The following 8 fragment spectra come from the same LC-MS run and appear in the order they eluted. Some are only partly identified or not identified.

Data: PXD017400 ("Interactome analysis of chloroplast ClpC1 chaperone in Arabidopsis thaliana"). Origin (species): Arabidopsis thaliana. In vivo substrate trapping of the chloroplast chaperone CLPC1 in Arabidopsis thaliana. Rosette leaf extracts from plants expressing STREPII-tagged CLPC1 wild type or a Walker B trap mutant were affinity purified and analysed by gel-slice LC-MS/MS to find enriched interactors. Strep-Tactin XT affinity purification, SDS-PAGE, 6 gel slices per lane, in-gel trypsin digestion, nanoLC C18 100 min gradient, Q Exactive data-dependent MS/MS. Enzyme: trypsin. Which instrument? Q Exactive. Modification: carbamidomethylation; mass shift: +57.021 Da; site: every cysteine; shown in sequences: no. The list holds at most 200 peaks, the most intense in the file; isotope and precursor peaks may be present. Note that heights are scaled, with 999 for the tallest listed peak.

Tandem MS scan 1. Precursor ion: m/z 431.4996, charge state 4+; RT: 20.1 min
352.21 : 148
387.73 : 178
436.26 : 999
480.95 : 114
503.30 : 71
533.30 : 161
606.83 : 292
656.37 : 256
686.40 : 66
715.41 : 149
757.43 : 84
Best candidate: (ac)-AGIKVFGHPASIATRR (95%)
Molecular formula: C77H127N25O20
Precursor mass error: +0.2 ppm
Interpreted peaks: [(503.30, "y(4)"), (352.21, "y(6)^2"), (387.73, "y(7)^2"), (436.26, "y(8)^2"), (533.30, "y(10)^2"), (606.83, "y(11)^2"), (656.37, "y(12)^2"), (715.41, "b(7)"), (686.40, "y(6)-NH3"), (757.43, "y(7)-NH3")]

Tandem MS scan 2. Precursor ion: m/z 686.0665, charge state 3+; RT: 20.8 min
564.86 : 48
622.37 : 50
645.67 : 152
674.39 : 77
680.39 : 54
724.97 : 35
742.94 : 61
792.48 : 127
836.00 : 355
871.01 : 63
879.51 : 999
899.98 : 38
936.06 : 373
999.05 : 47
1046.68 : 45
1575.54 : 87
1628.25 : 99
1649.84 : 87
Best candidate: ANLSSVQIDRELKVKISR (90%)
Molecular formula: C88H158N28O28
Precursor mass error: -1.1 ppm
Interpreted peaks: [(564.86, "y(9)^2"), (622.37, "y(10)^2"), (742.94, "y(12)^2"), (792.48, "y(13)^2"), (836.00, "y(14)^2"), (879.51, "y(15)^2"), (936.06, "y(16)^2"), (871.01, "y(15)-NH3^2"), (680.39, "precursor-NH3^3")]

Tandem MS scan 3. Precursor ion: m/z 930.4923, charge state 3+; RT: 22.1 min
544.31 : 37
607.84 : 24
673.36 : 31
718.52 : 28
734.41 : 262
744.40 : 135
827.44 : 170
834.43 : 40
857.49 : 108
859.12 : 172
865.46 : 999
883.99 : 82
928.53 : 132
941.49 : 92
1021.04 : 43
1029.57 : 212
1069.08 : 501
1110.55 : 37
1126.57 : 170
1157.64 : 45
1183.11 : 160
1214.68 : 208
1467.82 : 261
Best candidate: unassigned

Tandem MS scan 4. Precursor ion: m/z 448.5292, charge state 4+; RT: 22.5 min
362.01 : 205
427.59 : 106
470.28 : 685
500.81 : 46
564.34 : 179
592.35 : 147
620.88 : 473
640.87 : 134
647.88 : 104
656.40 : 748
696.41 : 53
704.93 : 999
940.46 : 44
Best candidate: AVLVPALQGRDIIARAK (90%)
Molecular formula: C80H143N25O21
Precursor mass error: -0.7 ppm
Interpreted peaks: [(564.34, "y(10)^2"), (620.88, "y(11)^2"), (656.40, "y(12)^2"), (704.93, "y(13)^2"), (647.88, "y(12)-NH3^2"), (696.41, "y(13)-NH3^2")]

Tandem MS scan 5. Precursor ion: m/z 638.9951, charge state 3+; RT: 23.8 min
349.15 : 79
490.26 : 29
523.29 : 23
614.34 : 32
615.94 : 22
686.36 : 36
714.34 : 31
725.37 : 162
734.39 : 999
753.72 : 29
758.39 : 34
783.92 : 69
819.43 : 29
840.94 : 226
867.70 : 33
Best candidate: SFNVPTTHWSGRIWAR (60%)
Interpreted peaks: [(734.39, "y(12)^2"), (783.92, "y(13)^2"), (840.94, "y(14)^2"), (349.15, "b(3)"), (725.37, "y(12)-H2O^2")]

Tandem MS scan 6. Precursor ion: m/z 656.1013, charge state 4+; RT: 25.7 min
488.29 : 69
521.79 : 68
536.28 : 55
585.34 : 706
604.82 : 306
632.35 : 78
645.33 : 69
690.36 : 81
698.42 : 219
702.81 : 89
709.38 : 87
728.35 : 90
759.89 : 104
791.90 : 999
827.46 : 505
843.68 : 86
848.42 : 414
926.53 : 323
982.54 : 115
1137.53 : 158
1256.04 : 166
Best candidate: GIM(ox)KPRPVSPEMQDIVELPEIAR (85%)
Molecular formula: C114H193N31O35S2
Precursor mass error: +1.7 ppm
Interpreted peaks: [(488.29, "y(4)"), (585.34, "y(5)"), (698.42, "y(6)"), (827.46, "y(7)"), (926.53, "y(8)"), (982.54, "b(9)"), (604.82, "b(11)^2"), (791.90, "b(14)^2"), (848.42, "b(15)^2")]

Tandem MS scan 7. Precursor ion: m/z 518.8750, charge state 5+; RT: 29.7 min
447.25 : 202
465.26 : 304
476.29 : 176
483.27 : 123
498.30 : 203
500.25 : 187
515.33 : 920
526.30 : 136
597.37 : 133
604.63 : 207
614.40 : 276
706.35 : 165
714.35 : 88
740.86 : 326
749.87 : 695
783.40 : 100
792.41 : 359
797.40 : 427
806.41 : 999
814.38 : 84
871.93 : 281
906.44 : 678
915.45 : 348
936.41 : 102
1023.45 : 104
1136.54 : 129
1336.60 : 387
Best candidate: AIKYPSEHRDVDSLMSFVNLLR (90%)
Molecular formula: C115H184N32O34S
Precursor mass error: +0.5 ppm
Interpreted peaks: [(515.33, "y(4)"), (614.40, "y(5)"), (476.29, "b(4)"), (706.35, "b(12)^2"), (749.87, "b(13)^2"), (500.25, "b(13)^3"), (806.41, "b(14)^2"), (871.93, "b(15)^2"), (915.45, "b(16)^2"), (498.30, "y(4)-NH3"), (597.37, "y(5)-NH3"), (740.86, "b(13)-H2O^2"), (797.40, "b(14)-H2O^2"), (906.44, "b(16)-H2O^2")]

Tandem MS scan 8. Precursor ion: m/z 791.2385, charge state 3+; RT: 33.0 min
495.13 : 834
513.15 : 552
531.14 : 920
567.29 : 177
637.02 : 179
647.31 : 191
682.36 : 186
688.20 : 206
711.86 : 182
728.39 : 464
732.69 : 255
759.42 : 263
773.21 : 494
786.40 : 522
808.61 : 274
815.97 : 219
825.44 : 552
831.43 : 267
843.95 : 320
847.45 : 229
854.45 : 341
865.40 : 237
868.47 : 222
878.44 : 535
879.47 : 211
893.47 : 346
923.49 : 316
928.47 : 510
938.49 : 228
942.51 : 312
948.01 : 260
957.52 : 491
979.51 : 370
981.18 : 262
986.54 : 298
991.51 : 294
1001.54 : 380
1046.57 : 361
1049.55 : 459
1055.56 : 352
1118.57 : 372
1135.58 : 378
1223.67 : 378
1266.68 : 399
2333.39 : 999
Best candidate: no reliable match